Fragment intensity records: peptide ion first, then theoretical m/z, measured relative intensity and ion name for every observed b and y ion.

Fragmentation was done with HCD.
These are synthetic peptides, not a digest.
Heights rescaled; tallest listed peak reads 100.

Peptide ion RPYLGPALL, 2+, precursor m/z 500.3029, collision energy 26
132.1019	18	y1+
245.1860	17	y2+
254.1611	2	b2+
294.1686	1	b5++
342.6950	16	b6++
378.2136	23	b7++
413.2758	2	y4+
417.2245	1	b3+
434.7556	18	b8++
470.2973	2	y5+
530.3085	5	b4+
583.3813	1	y6+
587.3300	14	b5+
746.4447	1	y7+
755.4199	100	b7+
868.5040	44	b8+

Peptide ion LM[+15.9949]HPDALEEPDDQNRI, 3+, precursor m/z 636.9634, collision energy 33
132.1019	2	y1+
261.1267	1	b2+
288.2030	4	y2+
305.6363	4	b5++
341.1549	9	b6++
397.6969	5	b7++
398.1856	18	b3+
402.2459	12	y3+
429.2092	93	y7++
462.2182	4	b8++
493.7305	1	y8++
526.7395	1	b9++
530.3045	26	y4+
610.2654	7	b5+
645.3315	39	y5+
681.3025	37	b6+
760.3584	40	y6+
794.3865	28	b7+
811.3436	2	b14++
857.4112	100	y7+
923.4291	24	b8+
986.4537	11	y8+
1052.4717	14	b9+
1115.4963	5	y9+

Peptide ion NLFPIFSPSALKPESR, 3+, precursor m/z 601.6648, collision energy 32
175.1190	4	y1+
228.1343	93	b2+
244.6268	2	y4++
262.1510	33	y2+
308.6743	2	y5++
365.2163	1	y6++
375.2027	100	b3+
391.1936	1	y3+
400.7349	2	y7++
444.2509	4	y8++
488.2463	57	y4+
492.7773	54	y9++
536.2933	38	y10++
609.8275	71	y11++
616.3413	16	y5+
658.3741	1	b12++
666.3695	22	y12++
706.9005	3	b13++
714.8959	99	y13++
729.4254	10	y6+
788.4301	19	y14++
800.4625	6	y7+
887.4945	9	y8+
984.5472	68	y9+
1071.5793	31	y10+
1218.6477	34	y11+
1331.7318	5	y12+
1428.7845	1	y13+

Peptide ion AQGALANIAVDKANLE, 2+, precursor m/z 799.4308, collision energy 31
148.0604	12	y1+
200.1030	57	b2+
257.1244	82	b3+
261.1445	27	y2+
328.1616	63	b4+
375.1874	5	y3+
441.2456	25	b5+
446.2245	3	y4+
512.2827	16	b6+
574.3195	32	y5+
576.8222	2	b12++
612.3408	3	b13++
626.3256	15	b7+
669.3622	9	b14++
689.3464	52	y6+
725.9042	6	b15++
739.4097	28	b8+
788.4149	41	y7+
810.4468	8	b9+
859.4520	100	y8+
909.5153	3	b10+
972.5360	26	y9+
1086.5790	47	y10+
1152.6372	2	b12+
1157.6161	51	y11+
1223.6743	7	b13+
1270.7002	24	y12+
1337.7172	6	b14+
1341.7373	4	y13+
1398.7587	24	y14+

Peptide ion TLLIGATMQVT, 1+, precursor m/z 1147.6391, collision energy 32
120.0655	7	y1+
215.1390	95	b2+
328.2231	100	b3+
347.1925	6	y3+
441.3072	29	b4+
498.3286	13	b5+
569.3657	17	b6+

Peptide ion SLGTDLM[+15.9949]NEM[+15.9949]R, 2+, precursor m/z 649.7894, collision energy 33
175.1190	24	y1+
201.1234	100	b2+
258.1448	34	b3+
322.1544	29	y2+
356.6413	4	y5++
359.1925	13	b4+
413.1833	11	y6++
451.1969	17	y3+
470.6968	7	y7++
474.2195	7	b5+
521.2206	7	y8++
549.7313	6	y9++
565.2399	52	y4+
606.2734	3	y10++
712.2753	53	y5+
825.3593	33	y6+
940.3863	35	y7+
977.4244	16	b9+
1041.4340	14	y8+
1098.4554	56	y9+

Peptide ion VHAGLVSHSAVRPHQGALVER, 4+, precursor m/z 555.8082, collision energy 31
175.1190	6	y1+
237.1346	41	b2+
308.1717	10	b3+
401.2219	5	b8++
444.7379	3	b9++
478.2773	3	b5+
519.6183	10	y14+++
526.2867	2	b15+++
545.2938	2	b16+++
548.6290	9	y15+++
568.9729	3	b17+++
577.3456	2	b6+
581.6518	4	y16+++
581.8256	2	y10++
619.3465	2	y17+++
631.3598	6	y11++
638.3536	25	y18+++
644.3726	4	y6+
656.3677	14	b13++
662.0327	100	y19+++
664.3777	4	b7+
666.8784	18	y12++
707.7190	8	y20+++
710.3944	50	y13++
778.9238	11	y14++
822.4399	17	y15++
871.9741	3	y16++

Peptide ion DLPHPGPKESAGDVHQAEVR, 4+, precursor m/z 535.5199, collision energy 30
175.1190	8	y1+
229.1183	21	b2+
274.1874	24	y2+
326.1711	2	b3+
370.1959	23	y6++
390.1950	2	y11+++
403.2299	4	y3+
419.7301	42	y7++
463.2299	5	b4+
474.2671	19	y4+
477.2436	4	y8++
505.7543	8	y9++
508.2585	5	y14+++
513.2513	3	b15+++
527.2656	22	y15+++
541.2729	5	y10++
559.6165	100	y16+++
560.2827	48	b5+
584.7889	12	y11++
602.3256	29	y5+
605.3029	19	y17+++
617.3042	3	b6+
622.6307	3	b18+++
637.6537	91	y18+++
649.3102	9	y12++
651.3097	10	b13++
675.3484	4	y19+++
739.3846	9	y6+
761.8840	5	y14++
790.3948	10	y15++
838.9212	85	y16++
1010.5014	2	y9+

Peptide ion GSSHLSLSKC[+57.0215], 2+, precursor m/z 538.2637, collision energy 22
145.0608	1	b2+
179.0485	100	y1+
307.1435	21	y2+
369.1517	26	b4+
394.1755	24	y3+
422.7209	34	y7++
449.2431	25	b9++
466.2369	29	y8++
482.2358	59	b5+
507.2596	16	y4+
509.7529	5	y9++
569.2678	17	b6+
594.2916	75	y5+
682.3519	30	b7+
707.3756	34	y6+
769.3839	41	b8+
844.4346	5	y7+
897.4789	65	b9+
931.4666	1	y8+

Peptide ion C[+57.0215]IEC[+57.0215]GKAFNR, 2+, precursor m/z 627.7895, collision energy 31
175.1190	11	y1+
274.1220	34	b2+
289.1619	3	y2+
403.1646	19	b3+
426.7109	13	y7++
436.2303	11	y3+
491.2322	21	y8++
507.2674	29	y4+
547.7742	11	y9++
563.1953	3	b4+
620.2167	2	b5+
635.3624	3	y5+
692.3839	33	y6+
819.3488	3	b7+
852.4145	51	y7+
966.4172	3	b8+
981.4571	100	y8+

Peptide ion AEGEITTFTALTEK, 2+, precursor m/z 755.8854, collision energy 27
147.1128	3	y1+
201.0870	35	b2+
258.1085	19	b3+
276.1554	5	y2+
377.2031	16	y3+
387.1510	47	b4+
490.2871	7	y4+
500.2351	13	b5+
561.3243	10	y5+
562.8135	2	y10++
601.2828	5	b6+
655.8455	1	y12++
662.3719	18	y6+
702.3304	4	b7+
720.3668	2	y13++
809.4404	25	y7+
910.4880	42	y8+
950.4465	1	b9+
1011.5357	100	y9+
1021.4836	1	b10+
1124.6198	44	y10+
1134.5677	1	b11+
1253.6624	5	y11+
1310.6838	27	y12+

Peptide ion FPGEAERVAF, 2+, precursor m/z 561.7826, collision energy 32
166.0863	7	y1+
237.1234	3	y2+
245.1284	7	b2+
302.1499	3	b3+
336.1918	1	y3+
394.1903	2	b7++
431.1925	3	b4+
443.7245	2	b8++
479.2431	8	b9++
488.2484	100	y9++
492.2929	5	y4+
502.2296	1	b5+
621.3355	7	y5+
631.2722	1	b6+
692.3726	23	y6+
787.3734	1	b7+
821.4152	14	y7+
878.4366	84	y8+
886.4418	1	b8+
957.4789	2	b9+
975.4894	20	y9+

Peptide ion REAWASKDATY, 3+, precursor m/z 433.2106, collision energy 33
182.0812	100	y1+
272.1373	3	b4++
283.1288	9	y2+
286.1510	25	b2+
357.1881	64	b3+
415.2194	4	b7++
472.7329	16	b8++
508.2514	12	b9++
543.2674	43	b4+
597.2878	8	y5+
614.3045	29	b5+
684.3199	21	y6+
701.3365	34	b6+
755.3570	4	y7+
829.4315	5	b7+
944.4584	5	b8+